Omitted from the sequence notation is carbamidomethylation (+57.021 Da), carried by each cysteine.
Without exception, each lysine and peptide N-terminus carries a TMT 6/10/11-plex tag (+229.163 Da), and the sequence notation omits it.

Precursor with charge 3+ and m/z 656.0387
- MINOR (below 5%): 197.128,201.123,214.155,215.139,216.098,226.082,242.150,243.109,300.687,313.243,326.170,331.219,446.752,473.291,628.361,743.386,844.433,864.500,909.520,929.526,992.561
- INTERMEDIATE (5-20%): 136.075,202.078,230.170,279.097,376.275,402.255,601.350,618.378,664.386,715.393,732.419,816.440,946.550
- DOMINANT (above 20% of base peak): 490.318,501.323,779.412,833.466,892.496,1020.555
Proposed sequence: TAVYDIQITNQNK
Certainty: 99%
Mods: only the fixed ones
Mass error: +0.3 ppm
Intensity explained: 92%
Bond coverage: 12 of 12
Protein: Hotdog fold thioesterase (EU348_20065, A0A411DSL5)
Location: 105-117
Order not shown by the fragments: none
Ion assignments:
ion	m/z
y1 +K	376.275
y2 +N	490.318
y3 +Q	618.378
y4 +N	732.419
y5 +T	833.466
y6 +I	946.550
b1 +T	331.219
b2 +A	402.255
b3 +V	501.323
b4 +Y	664.386
b5 +D	779.412
b6 +I	892.496
b7 +Q	1020.555
y2-17	473.291
y3-17	601.350
y4-17	715.393
y5-17	816.440
y6-17	929.526
a6	864.500
a7	992.561
internal IT-18	197.128
internal IQ-28	214.155
internal IT	215.139
internal TN	216.098
internal IQ	242.150
internal NQ	243.109
internal YD	279.097
imm(Y)	136.075
whole tag	230.170

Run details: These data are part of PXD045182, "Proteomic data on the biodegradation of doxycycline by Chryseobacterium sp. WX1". The sample was prepared from Chryseobacterium sp. P567. Sample details: strain: WX1; material: cells; time: 24 h; medium: doxycycline degradation medium. Cleaved with trypsin. How were the spectra acquired? On Orbitrap Exploris 480, using HCD.